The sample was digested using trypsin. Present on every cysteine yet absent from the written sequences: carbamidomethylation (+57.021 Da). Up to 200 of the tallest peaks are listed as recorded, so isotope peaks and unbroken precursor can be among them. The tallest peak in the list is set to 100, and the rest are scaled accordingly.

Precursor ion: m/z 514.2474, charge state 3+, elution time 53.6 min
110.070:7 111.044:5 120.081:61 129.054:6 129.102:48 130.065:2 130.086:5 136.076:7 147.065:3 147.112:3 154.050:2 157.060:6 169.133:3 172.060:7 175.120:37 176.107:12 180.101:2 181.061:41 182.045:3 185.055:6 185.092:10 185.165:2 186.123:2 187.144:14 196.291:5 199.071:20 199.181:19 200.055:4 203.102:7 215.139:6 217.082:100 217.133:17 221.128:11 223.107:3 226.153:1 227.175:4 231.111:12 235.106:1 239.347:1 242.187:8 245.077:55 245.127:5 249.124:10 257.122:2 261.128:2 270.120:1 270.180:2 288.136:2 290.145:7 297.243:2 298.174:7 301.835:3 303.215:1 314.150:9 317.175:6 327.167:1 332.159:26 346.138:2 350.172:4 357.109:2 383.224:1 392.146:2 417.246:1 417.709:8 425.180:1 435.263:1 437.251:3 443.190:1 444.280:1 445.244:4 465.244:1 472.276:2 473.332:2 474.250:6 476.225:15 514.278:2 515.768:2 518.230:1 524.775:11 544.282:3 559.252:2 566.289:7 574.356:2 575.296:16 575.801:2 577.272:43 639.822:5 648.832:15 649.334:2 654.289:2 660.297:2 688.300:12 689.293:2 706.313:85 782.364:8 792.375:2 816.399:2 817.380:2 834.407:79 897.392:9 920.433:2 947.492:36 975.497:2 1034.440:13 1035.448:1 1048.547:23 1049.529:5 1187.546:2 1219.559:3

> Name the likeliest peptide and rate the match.
DEFTTLKETWDR (0.99)

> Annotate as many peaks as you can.
| m/z | ion |
|---|---|
| 217.082 | a_2 |
| 706.313 | y_5 |
| 834.407 | y_6 |
| 120.081 | imm F |
| 245.077 | b_2 |
| 577.272 | y_4 |
| 175.120 | y_1 |
| 947.492 | y_7 |
| 332.159 | int. FTT-H2O |
| 1048.547 | y_8 |
| 575.296 | y_9++ |
| 476.225 | y_3 |
| 648.832 | y_10++ |
| 187.144 | int. TL-CO |
| 231.111 | int. FT-H2O |
| 688.300 | y_5-H2O |
| 221.128 | int. FT-CO |
| 524.775 | y_8++ |
| 185.092 | int. TT-H2O |
| 249.124 | int. FT |
| 417.709 | y_6++ |
| 242.187 | int. LK |
| 566.289 | y_9-H2O++ |
| 203.102 | int. TT |
| 290.145 | y_2 |
| 474.250 | y_7++ |
| 215.139 | int. TL |
| 639.822 | y_10-H2O++ |
| 350.172 | int. FTT |
| 575.801 | y_9++ isotope |
| 817.380 | y_6-NH3 |
| 816.399 | y_6-H2O |
| 649.334 | y_10++ isotope |
| 288.136 | int. TW |
| 689.293 | y_5-NH3 |
| 472.276 | int. TLKE |
| 392.146 | b_3 |
| 444.280 | int. TTLK |
| 465.244 | y_7-H2O++ |

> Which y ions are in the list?
y1, y2, y3, y4, y5, y6, y7, y8, y9 and y10.

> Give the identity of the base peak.
Peak m/z 217.082 -> a_2: the first 2 residues (DE), charge 1+, minus CO.

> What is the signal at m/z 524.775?
The ion y_8++ accounts for m/z 524.775: the last 8 residues (TLKETWDR), charge 2+.